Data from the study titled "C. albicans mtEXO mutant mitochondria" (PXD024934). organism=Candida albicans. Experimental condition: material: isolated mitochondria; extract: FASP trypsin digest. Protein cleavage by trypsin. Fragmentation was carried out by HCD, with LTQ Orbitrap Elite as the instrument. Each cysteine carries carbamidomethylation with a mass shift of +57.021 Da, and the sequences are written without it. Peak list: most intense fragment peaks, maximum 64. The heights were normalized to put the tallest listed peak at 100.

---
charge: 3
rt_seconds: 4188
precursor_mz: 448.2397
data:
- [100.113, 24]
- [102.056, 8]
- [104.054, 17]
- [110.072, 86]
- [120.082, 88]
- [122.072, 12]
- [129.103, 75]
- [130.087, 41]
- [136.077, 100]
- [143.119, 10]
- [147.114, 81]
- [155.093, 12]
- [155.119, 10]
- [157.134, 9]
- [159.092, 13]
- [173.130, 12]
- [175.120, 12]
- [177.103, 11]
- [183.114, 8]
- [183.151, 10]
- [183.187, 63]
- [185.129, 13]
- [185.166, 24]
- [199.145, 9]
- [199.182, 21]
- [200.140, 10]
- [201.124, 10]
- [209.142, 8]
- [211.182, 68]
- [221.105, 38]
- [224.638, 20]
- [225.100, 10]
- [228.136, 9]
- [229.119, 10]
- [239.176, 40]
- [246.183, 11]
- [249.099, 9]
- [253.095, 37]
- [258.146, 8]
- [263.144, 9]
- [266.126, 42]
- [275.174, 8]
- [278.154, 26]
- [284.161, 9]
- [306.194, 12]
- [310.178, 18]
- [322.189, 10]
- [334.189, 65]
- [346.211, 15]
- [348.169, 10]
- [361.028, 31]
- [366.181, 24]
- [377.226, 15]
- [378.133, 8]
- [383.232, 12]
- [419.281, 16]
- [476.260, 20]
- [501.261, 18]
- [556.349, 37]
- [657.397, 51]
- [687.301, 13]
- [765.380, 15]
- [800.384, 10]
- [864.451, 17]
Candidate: LLDHVEEFNVK
Conf.: very strong
Theoretical neutral mass: 1341.6929 Da
Bonds covered: 5 of 10
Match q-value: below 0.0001
Source protein: Methylenetetrahydrofolate reductase (NAD(P)H) (MET13, Q5AEI0)
Protein positions: 477-487
Species: Candida albicans
Order taken from the database: L1-D3, E6-N9
Assignments: 147.114 (y1), 246.183 (y2), 765.380 (y6), 864.451 (y7), 501.261 (y8(2+)), 129.103 (y1-H2O), 130.087 (y1-NH3), 199.182 (a2), 366.181 (int(LDH)), 102.056 (E immonium), 110.072 (H immonium), 120.082 (F immonium)